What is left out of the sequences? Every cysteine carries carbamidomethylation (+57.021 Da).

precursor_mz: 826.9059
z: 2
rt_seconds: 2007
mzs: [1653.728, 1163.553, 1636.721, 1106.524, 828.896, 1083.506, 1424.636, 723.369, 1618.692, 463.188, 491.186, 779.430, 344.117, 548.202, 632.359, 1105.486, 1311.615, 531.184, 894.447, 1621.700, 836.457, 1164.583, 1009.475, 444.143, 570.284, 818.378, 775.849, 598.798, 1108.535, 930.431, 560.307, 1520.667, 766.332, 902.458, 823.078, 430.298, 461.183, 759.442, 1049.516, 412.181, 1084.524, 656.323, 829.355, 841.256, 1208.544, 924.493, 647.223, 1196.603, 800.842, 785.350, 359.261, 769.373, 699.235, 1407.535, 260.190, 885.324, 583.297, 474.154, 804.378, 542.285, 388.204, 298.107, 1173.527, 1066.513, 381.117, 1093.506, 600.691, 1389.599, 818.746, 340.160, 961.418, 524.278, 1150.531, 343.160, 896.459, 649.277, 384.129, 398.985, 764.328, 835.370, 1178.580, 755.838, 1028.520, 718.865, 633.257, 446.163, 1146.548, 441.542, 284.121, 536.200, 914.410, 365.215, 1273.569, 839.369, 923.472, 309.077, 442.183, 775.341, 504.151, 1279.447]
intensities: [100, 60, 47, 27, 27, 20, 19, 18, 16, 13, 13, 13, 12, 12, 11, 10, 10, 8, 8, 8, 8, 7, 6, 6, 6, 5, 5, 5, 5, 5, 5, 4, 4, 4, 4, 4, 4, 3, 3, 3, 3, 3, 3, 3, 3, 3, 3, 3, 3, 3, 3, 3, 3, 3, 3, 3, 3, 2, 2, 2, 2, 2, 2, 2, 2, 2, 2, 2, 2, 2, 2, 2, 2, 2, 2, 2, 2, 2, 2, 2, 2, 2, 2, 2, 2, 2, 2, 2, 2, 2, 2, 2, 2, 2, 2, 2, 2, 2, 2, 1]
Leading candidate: GGLDNICSIYNLSAR 0.60; or other 0.40
Annotated peaks: 343.160 = b4+; 560.307 = y5+; 570.284 = b6+; 598.798 = y10++; 723.369 = y6+; 818.378 = parent-NH3++; 836.457 = y7+; 923.472 = y8+; 930.431 = b9+; 1066.513 = y9-NH3+; 1083.506 = y9+; 1093.506 = b10+; 1178.580 = y10-H2O+; 1196.603 = y10+

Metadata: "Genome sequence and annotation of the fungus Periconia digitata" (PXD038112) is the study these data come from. This one is from Periconia digitata. Experimental condition: strain: Y3 (CNCM I-4278); material: mycelium. Enzyme used for proteolysis: trypsin. MS instrument: timsTOF Pro.